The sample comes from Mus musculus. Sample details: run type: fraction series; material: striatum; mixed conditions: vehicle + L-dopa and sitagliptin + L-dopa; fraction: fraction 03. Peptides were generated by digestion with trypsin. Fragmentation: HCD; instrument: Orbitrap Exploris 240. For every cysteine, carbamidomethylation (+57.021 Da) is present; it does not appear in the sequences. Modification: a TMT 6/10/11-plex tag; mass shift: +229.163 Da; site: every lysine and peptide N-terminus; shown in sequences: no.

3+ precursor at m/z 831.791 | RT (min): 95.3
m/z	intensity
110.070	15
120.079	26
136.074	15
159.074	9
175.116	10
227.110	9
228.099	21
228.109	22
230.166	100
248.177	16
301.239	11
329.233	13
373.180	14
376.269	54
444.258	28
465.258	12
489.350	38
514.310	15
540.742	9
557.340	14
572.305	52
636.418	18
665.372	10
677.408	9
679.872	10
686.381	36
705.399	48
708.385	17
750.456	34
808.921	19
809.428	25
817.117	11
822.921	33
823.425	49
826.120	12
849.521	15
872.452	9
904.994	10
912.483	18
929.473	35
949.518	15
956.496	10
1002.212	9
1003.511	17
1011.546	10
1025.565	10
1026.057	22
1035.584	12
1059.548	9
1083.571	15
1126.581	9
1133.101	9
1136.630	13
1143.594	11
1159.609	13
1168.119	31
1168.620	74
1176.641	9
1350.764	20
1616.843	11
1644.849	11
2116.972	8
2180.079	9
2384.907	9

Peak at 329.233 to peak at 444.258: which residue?
The difference is 115.025, which corresponds to aspartate (D), residue mass 115.027.

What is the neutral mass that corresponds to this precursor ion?
With 1.00728 as the proton mass, (m/z − 1.00728) × 3 = 2492.351 Da.

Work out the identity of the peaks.
120.079 (imm F) | 230.166 (cleaved tag) | 301.239 (a1) | 329.233 (b1) | 376.269 (y1) | 444.258 (b2) | 465.258 (b6^2+) | 489.350 (y2) | 557.340 (b3) | 572.305 (b8^2+) | 636.418 (y3) | 686.381 (b4) | 750.456 (y4) | 822.921 (b13^2+) | 823.425 (b13^2+ iso1) | 826.120 (p-17^3+) | 849.521 (y5) | 872.452 (b14^2+) | 912.483 (b6-17) | 929.473 (b15^2+) | 1011.546 (b7-17) | 1025.565 (y16^2+) | 1035.584 (y7) | 1059.548 (b17^2+) | 1126.581 (b8-17) | 1136.630 (y8) | 1143.594 (b8) | 1350.764 (y10) | 1616.843 (a13) | 1644.849 (b13)

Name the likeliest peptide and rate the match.
VDLESRVDTLTGEVNFLK
Certainty: 0.99

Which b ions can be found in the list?
b1, b2, b3, b4, b6, b8, b13, b14, b15 and b17.

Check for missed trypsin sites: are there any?
Cleavage was missed after R6, for a total of 1.

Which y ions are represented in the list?
y1, y2, y3, y4, y5, y7, y8, y10 and y16.

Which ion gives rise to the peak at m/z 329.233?
The peak at m/z 329.233 comes from b1, that is, the first residue (V), charge 1+.